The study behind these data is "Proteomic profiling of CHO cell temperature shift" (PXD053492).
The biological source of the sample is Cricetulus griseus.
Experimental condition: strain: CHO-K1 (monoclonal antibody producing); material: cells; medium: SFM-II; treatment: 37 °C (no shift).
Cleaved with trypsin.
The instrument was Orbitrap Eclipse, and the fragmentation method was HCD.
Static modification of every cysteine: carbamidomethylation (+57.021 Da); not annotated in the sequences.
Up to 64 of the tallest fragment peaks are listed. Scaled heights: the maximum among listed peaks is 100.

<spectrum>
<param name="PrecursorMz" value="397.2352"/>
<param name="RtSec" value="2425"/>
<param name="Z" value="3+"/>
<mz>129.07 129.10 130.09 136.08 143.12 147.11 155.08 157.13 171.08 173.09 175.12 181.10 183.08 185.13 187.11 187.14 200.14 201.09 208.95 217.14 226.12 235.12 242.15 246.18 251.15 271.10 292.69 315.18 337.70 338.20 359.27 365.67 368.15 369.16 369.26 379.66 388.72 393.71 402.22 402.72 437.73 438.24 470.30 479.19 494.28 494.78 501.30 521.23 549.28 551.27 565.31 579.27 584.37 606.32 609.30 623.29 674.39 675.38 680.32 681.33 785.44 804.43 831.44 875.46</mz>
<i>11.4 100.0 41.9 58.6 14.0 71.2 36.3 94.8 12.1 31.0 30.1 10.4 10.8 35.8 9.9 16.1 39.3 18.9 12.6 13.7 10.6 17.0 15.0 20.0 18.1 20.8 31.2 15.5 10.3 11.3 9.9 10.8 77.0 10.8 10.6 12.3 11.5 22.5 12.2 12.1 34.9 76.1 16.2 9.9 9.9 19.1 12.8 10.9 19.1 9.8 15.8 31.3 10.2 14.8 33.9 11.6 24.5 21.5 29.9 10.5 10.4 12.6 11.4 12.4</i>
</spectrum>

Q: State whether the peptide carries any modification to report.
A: No modifications to list.

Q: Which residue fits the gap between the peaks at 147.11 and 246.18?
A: Subtraction gives 99.07, which matches the residue mass of valine (V) (99.07).

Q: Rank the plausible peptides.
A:
1) IKYSGGPQIVK	almost certain

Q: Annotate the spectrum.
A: 129.10 y1-H2O | 147.11 y1 | 136.08 immonium Y | 130.09 y1-NH3 | 292.69 y5²⁺ | 246.18 y2 | 470.30 y4-NH3 | 606.32 b6 | 831.44 b8 | 785.44 y8 | 584.37 y5 | 359.27 y3

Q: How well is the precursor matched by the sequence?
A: We calculate m/z 397.2362, so the error is -2.4 ppm.

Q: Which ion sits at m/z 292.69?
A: m/z 292.69 represents y5²⁺, namely the last 5 residues (PQIVK), charge 2+.

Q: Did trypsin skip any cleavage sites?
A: missed=1; after K2.

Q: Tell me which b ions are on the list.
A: b6 and b8.